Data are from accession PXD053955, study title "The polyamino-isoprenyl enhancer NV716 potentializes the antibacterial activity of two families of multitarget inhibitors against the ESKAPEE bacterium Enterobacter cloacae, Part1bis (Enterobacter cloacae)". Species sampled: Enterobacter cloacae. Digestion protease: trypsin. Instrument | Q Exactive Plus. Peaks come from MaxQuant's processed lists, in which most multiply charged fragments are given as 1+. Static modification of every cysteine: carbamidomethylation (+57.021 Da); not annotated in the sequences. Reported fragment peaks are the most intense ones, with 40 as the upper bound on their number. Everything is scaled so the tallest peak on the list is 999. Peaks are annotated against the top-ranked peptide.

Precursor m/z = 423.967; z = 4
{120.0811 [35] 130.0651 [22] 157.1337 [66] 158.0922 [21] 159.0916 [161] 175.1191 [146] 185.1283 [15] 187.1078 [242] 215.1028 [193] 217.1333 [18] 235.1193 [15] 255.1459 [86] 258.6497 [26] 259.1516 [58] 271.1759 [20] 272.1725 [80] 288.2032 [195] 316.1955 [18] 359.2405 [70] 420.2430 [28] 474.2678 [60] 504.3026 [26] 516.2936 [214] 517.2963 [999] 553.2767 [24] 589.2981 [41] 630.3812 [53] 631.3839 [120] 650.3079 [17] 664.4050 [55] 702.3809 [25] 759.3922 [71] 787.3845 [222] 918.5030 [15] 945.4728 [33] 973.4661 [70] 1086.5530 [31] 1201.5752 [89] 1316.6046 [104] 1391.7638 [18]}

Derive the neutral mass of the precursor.
The calculation (m/z − 1.00728) × 4 returns 1691.839 Da.

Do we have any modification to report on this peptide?
None to report.

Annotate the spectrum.
175.1191,y1
288.2032,y2
359.2405,y3
474.2678,y4
589.2981,y5
702.3809,y6
1391.7638,y11
158.0922,y1-NH3
271.1759,y2-NH3
553.2767,b5-H2O
787.3845,b7-H2O
973.4661,b8-H2O
1086.5530,b9-H2O
1201.5752,b10-H2O
1316.6046,b11-H2O
504.3026,LRPH internal
159.0916,imm. W

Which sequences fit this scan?
EGDLRPHWLDDALR
Estimated confidence: 99%